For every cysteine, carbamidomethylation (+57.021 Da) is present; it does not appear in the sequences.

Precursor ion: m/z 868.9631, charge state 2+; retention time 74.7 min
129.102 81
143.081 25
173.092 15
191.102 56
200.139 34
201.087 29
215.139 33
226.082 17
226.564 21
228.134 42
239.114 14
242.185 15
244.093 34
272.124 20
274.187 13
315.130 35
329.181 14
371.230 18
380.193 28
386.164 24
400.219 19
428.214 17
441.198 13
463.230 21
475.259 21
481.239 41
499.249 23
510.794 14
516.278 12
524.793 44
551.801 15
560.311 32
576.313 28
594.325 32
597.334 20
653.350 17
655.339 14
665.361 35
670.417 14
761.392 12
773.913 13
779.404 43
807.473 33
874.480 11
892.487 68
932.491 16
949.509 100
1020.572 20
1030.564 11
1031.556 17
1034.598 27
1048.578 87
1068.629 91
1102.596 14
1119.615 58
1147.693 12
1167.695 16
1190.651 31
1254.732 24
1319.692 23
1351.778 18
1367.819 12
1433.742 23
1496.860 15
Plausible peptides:
1. LEHTIANLGVAAENLTA - very strong
Calculated monoisotopic mass: 1735.9105 Da
Precursor error: +0.7 ppm
Explained intensity: 71%
Bond coverage: 13 of 16
Measured neutral mass: 1735.912 Da
Order not shown by the fragments: L1-H3, T16-A17
Peaks accounted for:
129.102 81 ?
143.081 25 int AA
173.092 15 y2-H2O
191.102 56 y2
200.139 34 int NL-CO
201.087 29 int AE
215.139 33 a2
226.082 17 int EN-H2O
226.564 21 ?
228.134 42 int NL
239.114 14 int HT
242.185 15 ?
244.093 34 int EN
272.124 20 int AAE
274.187 13 ?
315.130 35 int AEN
329.181 14 int NLT
371.230 18 ?
380.193 28 b3
386.164 24 int AAEN
400.219 19 y4-H2O
428.214 17 int AENL
441.198 13 ?
463.230 21 b4-H2O
475.259 21 b9 2+
481.239 41 b4
499.249 23 ?
510.794 14 ?
516.278 12 b10-NH3 2+
524.793 44 b10 2+
551.801 15 b11-NH3 2+
560.311 32 b11 2+
576.313 28 b5-H2O
594.325 32 b5
597.334 20 ?
653.350 17 ?
655.339 14 ?
665.361 35 b6
670.417 14 ?
761.392 12 b7-H2O
773.913 13 b15 2+
779.404 43 b7
807.473 33 ?
874.480 11 b8-H2O
892.487 68 b8
932.491 16 b9-NH3
949.509 100 b9
1020.572 20 ?
1030.564 11 b10-H2O
1031.556 17 b10-NH3
1034.598 27 ?
1048.578 87 b10
1068.629 91 ?
1102.596 14 b11-NH3
1119.615 58 b11
1147.693 12 ?
1167.695 16 ?
1190.651 31 b12
1254.732 24 ?
1319.692 23 b13
1351.778 18 ?
1367.819 12 ?
1433.742 23 b14
1496.860 15 ?

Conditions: The analysed material came from Fervidobacterium pennivorans DSM 9078. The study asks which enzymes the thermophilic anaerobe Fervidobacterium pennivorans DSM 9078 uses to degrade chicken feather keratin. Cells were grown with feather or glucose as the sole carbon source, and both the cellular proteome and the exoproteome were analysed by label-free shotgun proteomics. Recorded for this sample: strain: DSM 9078; genome: CP003260. The protease used was trypsin. Acquisition was done on Orbitrap Exploris 480.